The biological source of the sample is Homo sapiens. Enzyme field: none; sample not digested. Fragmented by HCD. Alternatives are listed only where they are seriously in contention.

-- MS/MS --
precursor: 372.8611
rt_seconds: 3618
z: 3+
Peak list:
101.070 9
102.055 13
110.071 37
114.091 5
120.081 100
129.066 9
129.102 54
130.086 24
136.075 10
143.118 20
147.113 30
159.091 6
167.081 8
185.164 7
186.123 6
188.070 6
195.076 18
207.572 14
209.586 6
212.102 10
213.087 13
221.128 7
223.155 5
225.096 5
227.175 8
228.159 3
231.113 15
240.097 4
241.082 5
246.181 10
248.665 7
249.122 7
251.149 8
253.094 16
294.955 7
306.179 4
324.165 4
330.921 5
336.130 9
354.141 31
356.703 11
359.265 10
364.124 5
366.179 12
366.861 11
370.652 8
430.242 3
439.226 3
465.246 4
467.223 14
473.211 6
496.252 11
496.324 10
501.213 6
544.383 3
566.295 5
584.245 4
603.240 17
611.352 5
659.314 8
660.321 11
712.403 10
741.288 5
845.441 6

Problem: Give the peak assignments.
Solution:
  147.113 y(1)+
  246.181 y(2)+
  359.265 y(3)+
  496.324 y(4)+
  248.665 y(4)++
  611.352 y(5)+
  306.179 y(5)++
  712.403 y(6)+
  356.703 y(6)++
  430.242 y(7)++
  129.102 y(1)-H2O+
  130.086 y(1)-NH3+
  240.097 b(2)-H2O+
  241.082 b(2)-NH3+
  603.240 b(5)-H2O+
  741.288 b(6)-NH3+
  370.652 b(6)-H2O++
  101.070 a(1)+
  366.861 precursor-H2O+++
  221.128 int. FT-CO
  223.155 int. HL-CO
  225.096 int. DH-CO
  231.113 int. FT-H2O
  249.122 int. FT
  251.149 int. HL
  253.094 int. DH
  336.130 int. TDH-H2O
  354.141 int. TDH
  366.179 int. DHL
  465.246 int. DHLV
  467.223 int. TDHL
  501.213 int. FTDH
  102.055 E immonium
  110.071 H immonium
  120.081 F immonium

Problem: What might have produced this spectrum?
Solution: QEFTDHLVK
Conf.: 0.99

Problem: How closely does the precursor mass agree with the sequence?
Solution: The mass error is +0.3 ppm, as the calculated m/z is 372.8610.

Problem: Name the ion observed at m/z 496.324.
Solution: m/z 496.324 is due to y(4)+, that is, the last 4 residues (HLVK), charge 1+.

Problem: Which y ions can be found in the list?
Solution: y1, y2, y3, y4, y5, y6 and y7.